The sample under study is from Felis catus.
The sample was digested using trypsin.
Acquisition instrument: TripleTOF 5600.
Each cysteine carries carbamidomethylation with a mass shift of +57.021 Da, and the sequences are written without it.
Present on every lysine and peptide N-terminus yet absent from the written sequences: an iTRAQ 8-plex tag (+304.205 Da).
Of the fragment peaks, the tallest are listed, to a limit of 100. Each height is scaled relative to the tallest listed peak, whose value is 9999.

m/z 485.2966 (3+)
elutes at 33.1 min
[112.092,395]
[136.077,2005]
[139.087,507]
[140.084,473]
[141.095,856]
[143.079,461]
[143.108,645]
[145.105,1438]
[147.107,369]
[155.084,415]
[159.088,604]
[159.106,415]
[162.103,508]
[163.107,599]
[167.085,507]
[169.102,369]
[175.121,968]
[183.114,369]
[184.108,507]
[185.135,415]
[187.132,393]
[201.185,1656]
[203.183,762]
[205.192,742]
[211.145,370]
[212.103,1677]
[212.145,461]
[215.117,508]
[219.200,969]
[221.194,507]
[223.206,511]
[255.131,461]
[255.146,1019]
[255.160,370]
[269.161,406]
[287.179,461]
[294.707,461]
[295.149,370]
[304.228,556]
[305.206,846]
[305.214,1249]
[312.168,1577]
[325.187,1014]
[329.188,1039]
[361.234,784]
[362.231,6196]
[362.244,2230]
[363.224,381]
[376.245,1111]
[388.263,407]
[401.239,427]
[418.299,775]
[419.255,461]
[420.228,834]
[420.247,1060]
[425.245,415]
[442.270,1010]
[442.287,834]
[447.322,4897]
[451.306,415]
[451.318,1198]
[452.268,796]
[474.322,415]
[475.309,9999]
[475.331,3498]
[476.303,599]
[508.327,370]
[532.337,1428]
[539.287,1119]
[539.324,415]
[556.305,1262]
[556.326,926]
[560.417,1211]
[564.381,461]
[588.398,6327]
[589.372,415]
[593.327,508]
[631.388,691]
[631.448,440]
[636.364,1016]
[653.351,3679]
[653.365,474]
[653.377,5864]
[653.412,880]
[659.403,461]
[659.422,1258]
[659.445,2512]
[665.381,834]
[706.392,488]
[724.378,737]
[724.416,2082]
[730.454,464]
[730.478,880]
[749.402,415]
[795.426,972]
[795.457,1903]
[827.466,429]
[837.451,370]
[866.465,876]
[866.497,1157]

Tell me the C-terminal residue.
Arginine, R.

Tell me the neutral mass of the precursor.
Using (m/z − 1.00728) × 3, the mass is 1452.868 Da.

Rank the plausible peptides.
GLLAAAPNLGPR (secure)

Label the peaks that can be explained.
155.084 internal-GP, 175.121 y1, 184.108 internal-PN-CO, 212.103 internal-PN, 255.146 y2-NH3, 305.214 tag ion, 312.168 y3-NH3, 325.187 internal-PNL, 329.188 y3, 362.231 b1, 425.245 y4-NH3, 442.270 y4, 447.322 a2, 475.309 b2, 539.287 y5-NH3, 556.326 y5, 560.417 a3, 588.398 b3, 631.448 a4, 653.377 y6, 659.445 b4, 724.416 y7, 730.478 b5, 795.457 y8, 866.497 y9

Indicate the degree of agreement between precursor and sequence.
Computed m/z 485.2979, giving -2.7 ppm error.

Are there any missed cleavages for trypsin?
No missed cleavages.

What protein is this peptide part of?
Uncharacterized protein (CXorf38, A0ABI7VSI3), residues 46 to 57.

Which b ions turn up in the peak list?
b1, b2, b3, b4 and b5.